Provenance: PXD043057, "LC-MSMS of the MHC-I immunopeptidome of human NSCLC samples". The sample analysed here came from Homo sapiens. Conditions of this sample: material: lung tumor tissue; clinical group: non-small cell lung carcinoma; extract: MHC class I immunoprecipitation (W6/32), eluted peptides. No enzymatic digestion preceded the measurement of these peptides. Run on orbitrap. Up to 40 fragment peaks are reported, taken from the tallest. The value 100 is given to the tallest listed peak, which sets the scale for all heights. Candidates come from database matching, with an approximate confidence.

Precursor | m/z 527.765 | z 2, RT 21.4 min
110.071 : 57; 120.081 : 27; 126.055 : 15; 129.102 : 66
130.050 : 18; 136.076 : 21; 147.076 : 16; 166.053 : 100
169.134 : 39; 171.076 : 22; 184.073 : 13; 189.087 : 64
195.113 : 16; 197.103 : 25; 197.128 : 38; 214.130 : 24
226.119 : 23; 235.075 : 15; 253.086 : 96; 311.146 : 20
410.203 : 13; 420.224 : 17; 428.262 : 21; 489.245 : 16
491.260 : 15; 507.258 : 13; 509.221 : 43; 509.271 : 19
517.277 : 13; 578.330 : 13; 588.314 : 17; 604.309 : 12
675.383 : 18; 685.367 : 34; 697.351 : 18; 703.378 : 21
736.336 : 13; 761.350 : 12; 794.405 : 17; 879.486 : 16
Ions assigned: 166.05: y1, 253.09: y2, 761.35: y7, 197.13: b2, 703.38: b7, 189.09: y2-CH4SO, 235.08: y2-H2O, 697.35: y7-CH4SO, 794.41: y8-CH4SO, 685.37: b7-H2O, 169.13: a2, 675.38: a7, 410.20: int. PPQS, 420.22: int. PPPQ, 507.26: int. PPPQS, 509.27: int. PPQSV, 517.28: int. PPPPQ, 604.31: int. PPPPQS
Sequence: VPPPPQSVSM[Oxidation]
How sure: 0.99
Alternatives: nothing close
Modified residues: oxidation on M10 | Calculated mass: 1053.5165 Da | Backbone bonds with an ion: 5 of 9 | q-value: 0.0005 | Source protein: SHC-transforming protein 1 (SHC1, P29353) | Protein positions: 470-479 | Organism: Homo sapiens | Observed mass: 1053.515 Da